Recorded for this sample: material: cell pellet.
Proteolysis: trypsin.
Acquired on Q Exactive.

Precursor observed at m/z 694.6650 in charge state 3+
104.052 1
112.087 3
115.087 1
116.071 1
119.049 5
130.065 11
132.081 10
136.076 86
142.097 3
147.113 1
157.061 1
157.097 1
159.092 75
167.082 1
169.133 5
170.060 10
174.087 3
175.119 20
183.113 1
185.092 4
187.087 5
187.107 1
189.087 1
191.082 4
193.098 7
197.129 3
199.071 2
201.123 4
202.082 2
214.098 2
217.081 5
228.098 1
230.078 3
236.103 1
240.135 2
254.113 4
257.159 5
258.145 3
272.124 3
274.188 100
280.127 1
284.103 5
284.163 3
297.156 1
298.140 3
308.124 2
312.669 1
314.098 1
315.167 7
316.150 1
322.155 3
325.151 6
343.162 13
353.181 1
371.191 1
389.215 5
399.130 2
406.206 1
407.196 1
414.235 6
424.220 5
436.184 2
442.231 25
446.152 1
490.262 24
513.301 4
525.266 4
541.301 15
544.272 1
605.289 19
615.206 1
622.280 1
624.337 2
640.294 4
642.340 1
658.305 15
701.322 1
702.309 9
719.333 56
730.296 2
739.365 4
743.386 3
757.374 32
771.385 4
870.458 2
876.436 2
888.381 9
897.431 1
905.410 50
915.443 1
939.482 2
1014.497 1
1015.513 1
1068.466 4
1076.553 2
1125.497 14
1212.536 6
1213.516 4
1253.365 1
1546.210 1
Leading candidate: VPSSAVTDISGYWNDTDVR
Reliability: 99%
PTMs: none
Molecular formula: C90H136N24O33
Calculated mass: 2080.9702 Da
Precursor error: +1.4 ppm
Explained intensity: 81%
Backbone bonds with an ion: 16 of 18
Observed mass: 2080.973 Da
Order taken from the database: V1-P2, T7-D8
Fragment matches: 175.119 = y1 +R; 274.188 = y2 +V; 389.215 = y3 +D; 490.262 = y4 +T; 605.289 = y5 +D; 719.333 = y6 +N; 905.410 = y7 +W; 1068.466 = y8 +Y; 1125.497 = y9 +G; 1212.536 = y10 +S; 197.129 = b2 +VP; 284.163 = b3 +S; 371.191 = b4 +S; 442.231 = b5 +A; 541.301 = b6 +V; 757.374 = b8 +TD; 870.458 = b9 +I; 257.159 = y2-17; 701.322 = y6-18; 702.309 = y6-17; 888.381 = y7-17; 353.181 = b4-18; 424.220 = b5-18; 624.337 = b7-18; 739.365 = b8-18; 939.482 = b10-18; 169.133 = a2; 414.235 = a5; 513.301 = a6; 157.097 = internal PS-28; 167.082 = internal PS-18; 183.113 = internal VT-18; 185.092 = internal PS; 189.087 = internal TD-28; 199.071 = internal TD-18; 201.123 = internal VT; 202.082 = internal ND-28; 217.081 = internal TD; 230.078 = internal ND; 240.135 = internal SAV-18; 254.113 = internal PSS-18; 258.145 = internal SAV; 272.124 = internal PSS; 298.140 = internal VTD-18; 308.124 = internal SGY; 316.150 = internal VTD; 343.162 = internal PSSA; 446.152 = internal NDTD; 112.087 = imm R-17; 136.076 = imm Y; 159.092 = imm W